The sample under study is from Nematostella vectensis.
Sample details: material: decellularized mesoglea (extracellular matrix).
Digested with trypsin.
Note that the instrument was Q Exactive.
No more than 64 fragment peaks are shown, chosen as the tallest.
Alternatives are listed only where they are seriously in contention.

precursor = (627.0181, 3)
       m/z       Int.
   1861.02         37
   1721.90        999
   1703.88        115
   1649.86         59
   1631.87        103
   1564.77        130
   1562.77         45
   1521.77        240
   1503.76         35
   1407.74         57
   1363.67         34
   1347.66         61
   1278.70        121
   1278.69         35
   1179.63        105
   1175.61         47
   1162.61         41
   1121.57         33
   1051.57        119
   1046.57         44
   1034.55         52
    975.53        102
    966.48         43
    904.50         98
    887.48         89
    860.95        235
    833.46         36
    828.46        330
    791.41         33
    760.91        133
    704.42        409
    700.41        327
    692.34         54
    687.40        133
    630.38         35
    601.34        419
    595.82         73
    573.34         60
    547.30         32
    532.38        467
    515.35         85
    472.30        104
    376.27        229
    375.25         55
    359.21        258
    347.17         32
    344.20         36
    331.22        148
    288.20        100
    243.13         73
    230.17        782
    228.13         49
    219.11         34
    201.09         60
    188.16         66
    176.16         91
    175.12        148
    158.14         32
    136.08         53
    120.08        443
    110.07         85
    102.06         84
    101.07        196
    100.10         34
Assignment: (+229.16)-ELEVQFAEGDRK(+229.16)
Chance of being right: 0.99
Molecular formula: C77[13C]8H137N19[15N]2O26; Calculated mass: 1878.0253 Da; Precursor error: +3.8 ppm; From protein: Serine/arginine-rich splicing factor 10 (NEMVEDRAFT_v1g81449, A7RH27); Position in protein: 82-93; Residues the ladder does not order: G9-D10
Fragment annotation: 230.17 (intact tag), 532.38 (y2), 120.08 (immonium F), 601.34 (b3), 704.42 (y4), 828.46 (b5), 700.41 (b4), 359.21 (b1), 376.27 (y1), 101.07 (immonium Q), 331.22 (a1), 687.40 (y4-17), 760.91 (y11^2), 1278.70 (y9), 1051.57 (y7), 1179.63 (y8), 472.30 (b2), 975.53 (b6), 904.50 (y6), 887.48 (y6-17), 515.35 (y2-17), 102.06 (immonium E), 243.13 (int(LE)), 1347.66 (b10), 573.34 (a3), 201.09 (int(AE)), 1407.74 (y10), 1034.55 (y7-17), 228.13 (int(VQ)), 1175.61 (b8), 1046.57 (b7), 1162.61 (y8-17), 833.46 (y5), 344.20 (y4-17^2), 1503.76 (b11), 630.38 (y3-17), 219.11 (int(FA)), 347.17 (int(QFA))